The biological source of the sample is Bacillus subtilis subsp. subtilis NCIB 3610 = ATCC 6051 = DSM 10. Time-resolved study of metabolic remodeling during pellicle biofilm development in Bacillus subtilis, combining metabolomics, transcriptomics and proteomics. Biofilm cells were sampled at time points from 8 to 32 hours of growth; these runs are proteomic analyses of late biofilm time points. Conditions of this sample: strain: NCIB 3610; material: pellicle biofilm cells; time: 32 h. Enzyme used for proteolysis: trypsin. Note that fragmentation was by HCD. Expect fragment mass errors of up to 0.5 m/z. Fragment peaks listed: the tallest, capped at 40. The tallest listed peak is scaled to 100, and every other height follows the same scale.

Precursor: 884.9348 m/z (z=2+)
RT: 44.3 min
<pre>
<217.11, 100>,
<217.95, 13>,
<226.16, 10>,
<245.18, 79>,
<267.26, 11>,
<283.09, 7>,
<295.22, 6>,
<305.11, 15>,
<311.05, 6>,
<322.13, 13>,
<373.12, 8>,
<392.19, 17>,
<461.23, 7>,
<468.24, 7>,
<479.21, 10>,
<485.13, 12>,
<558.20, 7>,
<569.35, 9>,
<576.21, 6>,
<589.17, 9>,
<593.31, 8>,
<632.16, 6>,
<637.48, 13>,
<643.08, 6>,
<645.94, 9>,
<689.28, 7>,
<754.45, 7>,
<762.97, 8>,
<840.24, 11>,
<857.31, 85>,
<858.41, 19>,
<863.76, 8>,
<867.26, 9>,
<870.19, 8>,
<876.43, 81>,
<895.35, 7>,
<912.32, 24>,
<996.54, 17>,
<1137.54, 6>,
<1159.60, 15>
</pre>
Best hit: PFFSNYRPQFYFR
P(correct): 99%
PTMs: none; Elemental formula: C88H113N21O19; Cleavages seen: 8 of 12; From protein: Elongation factor Tu (tuf, P33166); Precursor neutral mass: 1767.855 Da; Order not fixed by the main ion series: P1-F2, Y6-R7, P8-Q9, F12-R13
Fragment annotation: 217.11 [a2], 245.18 [b2], 305.11 [y2-NH3], 322.13 [y2], 392.19 [b3], 461.23 [b4-H2O], 468.24 [y3-NH3], 479.21 [b4], 485.13 [y3], 569.35 [b9^2], 576.21 [b5-NH3], 589.17 [y8^2], 593.31 [b5], 632.16 [y4], 643.08 [b10^2], 645.94 [y9^2], 689.28 [y10^2], 762.97 [y11^2], 840.24 [y6-NH3], 857.31 [y6], 858.41 [y6+i], 895.35 [b7-NH3], 912.32 [b7], 996.54 [y7-NH3], 1137.54 [b9], 1159.60 [y8-NH3]